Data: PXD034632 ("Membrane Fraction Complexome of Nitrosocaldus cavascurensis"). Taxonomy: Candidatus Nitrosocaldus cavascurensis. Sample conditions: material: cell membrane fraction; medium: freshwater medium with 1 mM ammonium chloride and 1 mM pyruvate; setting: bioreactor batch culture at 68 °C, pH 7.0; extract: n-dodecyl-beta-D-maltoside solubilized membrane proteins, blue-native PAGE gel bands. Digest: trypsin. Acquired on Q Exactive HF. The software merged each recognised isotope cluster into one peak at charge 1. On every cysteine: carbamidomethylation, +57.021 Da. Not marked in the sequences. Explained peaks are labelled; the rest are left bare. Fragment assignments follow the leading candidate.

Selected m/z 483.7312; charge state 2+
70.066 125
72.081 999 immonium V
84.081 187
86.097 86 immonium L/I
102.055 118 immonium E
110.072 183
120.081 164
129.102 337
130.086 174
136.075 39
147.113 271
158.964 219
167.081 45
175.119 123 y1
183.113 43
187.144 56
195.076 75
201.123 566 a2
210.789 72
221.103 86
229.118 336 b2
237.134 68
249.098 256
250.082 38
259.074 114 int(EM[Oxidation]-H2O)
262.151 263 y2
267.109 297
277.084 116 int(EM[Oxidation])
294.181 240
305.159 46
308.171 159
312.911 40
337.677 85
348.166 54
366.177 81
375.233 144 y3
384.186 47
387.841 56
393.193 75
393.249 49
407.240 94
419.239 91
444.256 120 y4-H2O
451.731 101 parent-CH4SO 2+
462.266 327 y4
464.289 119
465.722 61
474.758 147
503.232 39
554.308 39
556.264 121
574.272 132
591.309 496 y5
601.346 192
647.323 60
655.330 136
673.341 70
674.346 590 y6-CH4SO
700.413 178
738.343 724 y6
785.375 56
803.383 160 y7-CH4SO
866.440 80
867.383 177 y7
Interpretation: VEM[Oxidation]ESISR (99%)
PTMs: oxidation on M3; Precursor mass error: -1.0 ppm; Explained intensity: 51%; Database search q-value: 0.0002; From protein: Putative glycosyltransferase (NCAV_0102, A0A2K5ANU1); Species: Candidatus Nitrosocaldus; Measured neutral mass: 965.448 Da